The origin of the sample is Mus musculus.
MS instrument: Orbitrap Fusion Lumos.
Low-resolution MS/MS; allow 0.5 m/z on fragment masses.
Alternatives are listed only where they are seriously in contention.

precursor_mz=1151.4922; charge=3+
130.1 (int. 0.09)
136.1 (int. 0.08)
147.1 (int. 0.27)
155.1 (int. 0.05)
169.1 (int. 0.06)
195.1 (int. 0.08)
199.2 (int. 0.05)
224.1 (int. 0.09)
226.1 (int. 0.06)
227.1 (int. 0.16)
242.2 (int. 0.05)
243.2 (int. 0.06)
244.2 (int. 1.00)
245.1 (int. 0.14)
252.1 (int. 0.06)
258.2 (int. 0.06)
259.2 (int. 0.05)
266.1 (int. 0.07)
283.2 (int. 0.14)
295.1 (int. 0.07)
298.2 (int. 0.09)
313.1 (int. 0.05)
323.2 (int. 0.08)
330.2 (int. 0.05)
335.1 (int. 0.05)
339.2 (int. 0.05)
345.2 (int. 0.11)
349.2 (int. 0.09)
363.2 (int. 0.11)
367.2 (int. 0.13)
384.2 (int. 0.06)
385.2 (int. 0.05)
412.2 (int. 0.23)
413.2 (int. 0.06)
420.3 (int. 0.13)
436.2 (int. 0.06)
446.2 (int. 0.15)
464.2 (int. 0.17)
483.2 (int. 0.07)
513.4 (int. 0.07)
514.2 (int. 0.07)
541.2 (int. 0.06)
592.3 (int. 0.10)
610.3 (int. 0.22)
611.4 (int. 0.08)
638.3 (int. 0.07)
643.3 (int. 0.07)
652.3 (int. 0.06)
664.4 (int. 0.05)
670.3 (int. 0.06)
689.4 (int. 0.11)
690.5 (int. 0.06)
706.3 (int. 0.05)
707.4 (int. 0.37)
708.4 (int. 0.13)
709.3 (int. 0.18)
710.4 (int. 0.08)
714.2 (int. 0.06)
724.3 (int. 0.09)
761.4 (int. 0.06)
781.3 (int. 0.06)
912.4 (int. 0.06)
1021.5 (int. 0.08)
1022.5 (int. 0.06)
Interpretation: unknown
Measured neutral mass: 3451.455 Da